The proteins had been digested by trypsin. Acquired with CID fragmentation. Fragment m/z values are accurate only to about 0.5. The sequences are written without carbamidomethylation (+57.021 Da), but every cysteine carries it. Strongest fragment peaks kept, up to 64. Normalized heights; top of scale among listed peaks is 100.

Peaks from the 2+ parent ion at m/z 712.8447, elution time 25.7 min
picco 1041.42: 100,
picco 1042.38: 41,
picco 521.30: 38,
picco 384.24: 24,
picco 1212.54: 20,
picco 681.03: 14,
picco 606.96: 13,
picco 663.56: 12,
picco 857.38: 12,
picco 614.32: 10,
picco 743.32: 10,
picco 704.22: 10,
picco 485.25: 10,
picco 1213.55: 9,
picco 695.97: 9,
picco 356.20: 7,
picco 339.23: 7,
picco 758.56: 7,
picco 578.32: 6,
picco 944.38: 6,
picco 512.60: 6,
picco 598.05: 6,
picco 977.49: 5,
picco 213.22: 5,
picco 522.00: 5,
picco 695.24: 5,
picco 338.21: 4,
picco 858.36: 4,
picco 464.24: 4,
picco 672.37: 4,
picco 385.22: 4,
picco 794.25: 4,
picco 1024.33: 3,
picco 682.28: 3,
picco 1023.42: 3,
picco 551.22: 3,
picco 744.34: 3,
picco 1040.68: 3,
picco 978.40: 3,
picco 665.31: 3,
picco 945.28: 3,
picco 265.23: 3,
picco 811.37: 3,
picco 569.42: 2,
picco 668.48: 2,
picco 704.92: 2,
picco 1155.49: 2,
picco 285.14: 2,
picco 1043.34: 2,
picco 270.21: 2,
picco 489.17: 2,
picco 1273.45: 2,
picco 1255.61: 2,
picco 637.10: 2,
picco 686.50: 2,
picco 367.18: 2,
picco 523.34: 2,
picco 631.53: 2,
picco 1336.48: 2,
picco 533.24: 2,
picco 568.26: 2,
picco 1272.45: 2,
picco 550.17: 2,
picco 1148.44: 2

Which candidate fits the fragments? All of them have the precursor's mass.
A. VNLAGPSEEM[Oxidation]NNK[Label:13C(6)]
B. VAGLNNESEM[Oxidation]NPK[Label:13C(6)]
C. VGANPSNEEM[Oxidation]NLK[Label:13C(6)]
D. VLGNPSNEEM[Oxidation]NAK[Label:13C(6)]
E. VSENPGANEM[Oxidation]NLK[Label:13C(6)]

D, which is VLGNPSNEEM[Oxidation]NAK[Label:13C(6)]. Totals of matched b and y ions: 4 for A, 4 for B, 2 for C, 20 for D and 3 for E.

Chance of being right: 99%
Ion assignments: [(338.21, "y3 +NAK[Label:13C(6)]"), (485.25, "y4 +M[Oxidation]"), (614.32, "y5 +E"), (743.32, "y6 +E"), (857.38, "y7 +N"), (944.38, "y8 +S"), (1041.42, "y9 +P"), (521.30, "y9++"), (1155.49, "y10 +N"), (578.32, "y10++"), (1212.54, "y11 +G"), (606.96, "y11++"), (663.56, "y12++ +L"), (213.22, "b2 +VL"), (270.21, "b3 +G"), (384.24, "b4 +N"), (568.26, "b6 +PS"), (682.28, "b7 +N"), (811.37, "b8 +E"), (1023.42, "y9-H2O"), (367.18, "b4-NH3"), (464.24, "b5-NH3"), (551.22, "b6-NH3"), (665.31, "b7-NH3"), (356.20, "a4"), (385.22, "b4 isotope"), (744.34, "y6 isotope"), (858.36, "y7 isotope"), (945.28, "y8 isotope"), (1042.38, "y9 isotope"), (1213.55, "y11 isotope")]